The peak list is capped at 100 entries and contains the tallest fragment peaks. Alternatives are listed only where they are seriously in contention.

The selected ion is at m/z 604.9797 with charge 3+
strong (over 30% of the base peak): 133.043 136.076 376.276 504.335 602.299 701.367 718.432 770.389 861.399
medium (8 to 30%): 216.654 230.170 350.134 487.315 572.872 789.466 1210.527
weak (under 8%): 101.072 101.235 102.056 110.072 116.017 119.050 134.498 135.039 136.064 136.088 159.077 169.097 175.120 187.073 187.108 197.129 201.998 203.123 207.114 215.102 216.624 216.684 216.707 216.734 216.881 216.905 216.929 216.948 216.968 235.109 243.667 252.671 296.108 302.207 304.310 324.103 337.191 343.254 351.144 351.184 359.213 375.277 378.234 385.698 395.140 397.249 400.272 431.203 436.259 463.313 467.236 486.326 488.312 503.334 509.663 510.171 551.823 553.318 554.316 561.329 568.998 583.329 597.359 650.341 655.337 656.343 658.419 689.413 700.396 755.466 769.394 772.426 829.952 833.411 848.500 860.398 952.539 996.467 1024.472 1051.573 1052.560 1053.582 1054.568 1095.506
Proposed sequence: (+229.16)-EAGDVC(+57.02)YADVQK(+229.16)
Conf.: 99%
Modifications: a TMT 6/10/11-plex tag on the N-terminus, carbamidomethylation on C6 and a TMT 6/10/11-plex tag on K12
Elemental formula: C72[13C]8H127N17[15N]2O26S
Monoisotopic mass: 1811.9129 Da
Error: +2.4 ppm
Bonds covered: 9 of 11
Protein match: Serine/arginine-rich splicing factor 9 (Srsf9, Q5PPI1)
Taxon: Rattus norvegicus
Residues whose order the peaks leave open: A2-D4
Labelled peaks:
- y(1), 376.276
- y(2), 504.335
- y(2)(2+), 252.671
- y(3)(2+), 302.207
- y(4), 718.432
- y(5), 789.466
- y(6), 952.539
- b(1), 359.213
- b(4), 602.299
- b(5), 701.367
- b(6), 861.399
- b(8), 1095.506
- b(9), 1210.527
- y(2)-H2O, 486.326
- internal AD-CO, 159.077
- internal AD, 187.073
- internal DV-CO, 187.108
- internal YA-CO, 207.114
- internal DV, 215.102
- internal YA, 235.109
- internal C(+57.02)Y-CO, 296.108
- internal C(+57.02)Y, 324.103
- internal YAD, 350.134
- internal C(+57.02)YA, 395.140
- immonium Q, 101.072
- immonium E, 102.056
- immonium C(cam), 133.043
- immonium Y, 136.076
- tag ion, 230.170

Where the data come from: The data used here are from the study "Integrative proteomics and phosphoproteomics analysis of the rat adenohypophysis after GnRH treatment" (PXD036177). The sample was sourced from Rattus norvegicus. Conditions of this sample: material: adenohypophysis; multiplexed conditions: negative control and GnRH (gonadorelin) treated. The proteins had been digested by trypsin. Instrument: Q Exactive HF (fragmentation by HCD).